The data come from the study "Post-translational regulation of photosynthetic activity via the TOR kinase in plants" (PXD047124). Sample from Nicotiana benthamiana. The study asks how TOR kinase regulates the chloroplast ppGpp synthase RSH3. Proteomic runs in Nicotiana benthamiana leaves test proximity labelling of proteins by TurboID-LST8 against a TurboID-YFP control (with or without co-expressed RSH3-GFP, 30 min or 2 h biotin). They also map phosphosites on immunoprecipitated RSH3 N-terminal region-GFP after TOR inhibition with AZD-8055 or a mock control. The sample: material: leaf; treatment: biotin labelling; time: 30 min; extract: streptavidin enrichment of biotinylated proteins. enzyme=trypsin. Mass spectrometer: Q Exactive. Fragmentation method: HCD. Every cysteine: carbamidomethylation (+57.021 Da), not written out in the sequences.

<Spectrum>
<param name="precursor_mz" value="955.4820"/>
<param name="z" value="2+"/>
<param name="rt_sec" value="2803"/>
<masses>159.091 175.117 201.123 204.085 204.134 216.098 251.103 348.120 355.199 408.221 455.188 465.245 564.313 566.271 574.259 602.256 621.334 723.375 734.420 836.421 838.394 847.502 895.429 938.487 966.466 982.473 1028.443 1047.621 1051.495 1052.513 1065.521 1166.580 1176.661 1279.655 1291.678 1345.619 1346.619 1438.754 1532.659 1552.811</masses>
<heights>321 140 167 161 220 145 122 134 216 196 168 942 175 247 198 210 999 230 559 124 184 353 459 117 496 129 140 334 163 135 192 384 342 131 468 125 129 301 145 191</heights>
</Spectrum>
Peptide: AATNNFDESLLLGVGGFGK, 0.99
Mods: none; Formula: C85H132N22O28; Calculated monoisotopic mass: 1908.9581 Da; Error: -4.5 ppm; Neutral mass: 1908.949 Da; Residues the ladder does not order: A1-N4, S9-L10, G16-F17, G18-K19
Ion assignments:
SL internal	201.123
y2	204.134
TN internal	216.098
y4	408.221
b5-NH3	455.188
y5	465.245
y6	564.313
b6-NH3	602.256
y7	621.334
y8	734.420
y9	847.502
y11	1047.621
y12	1176.661
y13	1291.678
y14	1438.754
y15	1552.811